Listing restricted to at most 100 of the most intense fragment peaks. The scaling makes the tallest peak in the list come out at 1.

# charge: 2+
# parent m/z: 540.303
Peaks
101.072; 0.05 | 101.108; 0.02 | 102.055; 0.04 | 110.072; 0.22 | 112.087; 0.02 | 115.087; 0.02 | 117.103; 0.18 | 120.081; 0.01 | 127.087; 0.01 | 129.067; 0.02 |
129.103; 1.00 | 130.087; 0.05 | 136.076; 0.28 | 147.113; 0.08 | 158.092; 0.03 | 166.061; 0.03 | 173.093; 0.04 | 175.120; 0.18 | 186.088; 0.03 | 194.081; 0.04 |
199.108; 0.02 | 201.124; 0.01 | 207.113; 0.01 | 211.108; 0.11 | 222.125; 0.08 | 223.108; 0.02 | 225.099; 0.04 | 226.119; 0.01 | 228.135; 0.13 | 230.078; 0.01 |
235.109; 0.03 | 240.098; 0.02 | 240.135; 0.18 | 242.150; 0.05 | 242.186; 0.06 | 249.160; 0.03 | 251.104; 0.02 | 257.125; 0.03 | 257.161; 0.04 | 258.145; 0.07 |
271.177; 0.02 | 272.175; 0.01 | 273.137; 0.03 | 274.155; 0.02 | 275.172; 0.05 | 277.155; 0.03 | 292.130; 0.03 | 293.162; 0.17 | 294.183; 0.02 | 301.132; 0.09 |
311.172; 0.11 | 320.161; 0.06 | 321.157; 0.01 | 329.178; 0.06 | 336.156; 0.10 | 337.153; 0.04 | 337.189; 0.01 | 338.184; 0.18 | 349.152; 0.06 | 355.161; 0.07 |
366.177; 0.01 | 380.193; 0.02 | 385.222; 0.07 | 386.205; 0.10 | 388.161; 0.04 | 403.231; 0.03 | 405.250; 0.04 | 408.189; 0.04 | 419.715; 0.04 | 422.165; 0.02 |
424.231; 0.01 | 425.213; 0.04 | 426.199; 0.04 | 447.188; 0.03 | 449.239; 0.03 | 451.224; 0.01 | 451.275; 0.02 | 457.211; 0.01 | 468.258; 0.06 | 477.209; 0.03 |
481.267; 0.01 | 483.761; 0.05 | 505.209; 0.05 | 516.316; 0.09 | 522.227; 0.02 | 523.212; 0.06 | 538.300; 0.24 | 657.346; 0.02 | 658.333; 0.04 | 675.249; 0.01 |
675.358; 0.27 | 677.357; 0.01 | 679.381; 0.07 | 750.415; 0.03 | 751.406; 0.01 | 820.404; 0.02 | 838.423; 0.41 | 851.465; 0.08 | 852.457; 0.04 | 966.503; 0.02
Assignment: LKYHSYLR 99%
PTMs: none; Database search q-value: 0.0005; Observed mass: 1078.591 Da
Marked peaks:
- y_6, 838.423
- immonium Y, 136.076
- y_5, 675.358
- y_4, 538.300
- immonium H, 110.072
- y_5++, 338.184
- y_1, 175.120
- y_5-H2O++, 329.178
- b_2, 242.186
- y_7++, 483.761
- y_6++, 419.715
- y_5-NH3, 658.333
- b_3, 405.250
- int(YHS), 388.161
- y_1-NH3, 158.092
- y_6-H2O, 820.404
- immonium R-NH3, 112.087
- y_7, 966.503
- y_2-NH3, 271.177
- immonium K, 101.108
- y_3, 451.275
- y_5-H2O, 657.346

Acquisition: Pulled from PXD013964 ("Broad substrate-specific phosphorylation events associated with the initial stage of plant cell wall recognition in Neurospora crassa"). This one is from Neurospora crassa. Recorded for this sample: strain: FGSC 2489; genotype: wild type; medium: Vogel's salts, pre-grown on 2% sucrose; treatment: D-xylose; dose: 2 mM; time: 2 minute. For digestion, trypsin was used. What were the spectra measured on? Q Exactive.